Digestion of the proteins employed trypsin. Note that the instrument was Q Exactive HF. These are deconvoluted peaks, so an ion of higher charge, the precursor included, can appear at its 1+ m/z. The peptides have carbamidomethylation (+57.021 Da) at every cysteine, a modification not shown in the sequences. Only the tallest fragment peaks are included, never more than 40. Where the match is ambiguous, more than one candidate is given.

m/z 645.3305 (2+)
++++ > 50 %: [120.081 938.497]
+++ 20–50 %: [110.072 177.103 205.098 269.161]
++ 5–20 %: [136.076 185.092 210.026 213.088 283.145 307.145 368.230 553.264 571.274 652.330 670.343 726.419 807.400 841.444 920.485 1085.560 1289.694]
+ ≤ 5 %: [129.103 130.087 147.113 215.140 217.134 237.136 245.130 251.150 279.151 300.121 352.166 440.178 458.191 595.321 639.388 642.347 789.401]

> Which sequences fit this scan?
1. GFFPDSGTLVHL 99%

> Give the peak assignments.
  110.072 imm(H)
  120.081 imm(F)
  177.103 a2
  185.092 int. PD-CO
  205.098 b2
  213.088 int. PD
  215.140 int. TL
  217.134 int. FP-CO
  237.136 int. VH
  245.130 int. FP
  251.150 y2-H2O
  269.161 y2
  300.121 int. PDS
  352.166 b3
  368.230 y3
  458.191 int. PDSGT
  571.274 int. PDSGTL
  639.388 y6
  726.419 y7
  841.444 y8
  920.485 y9-H2O
  938.497 y9
  1085.560 y10

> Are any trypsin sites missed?
Count: 0.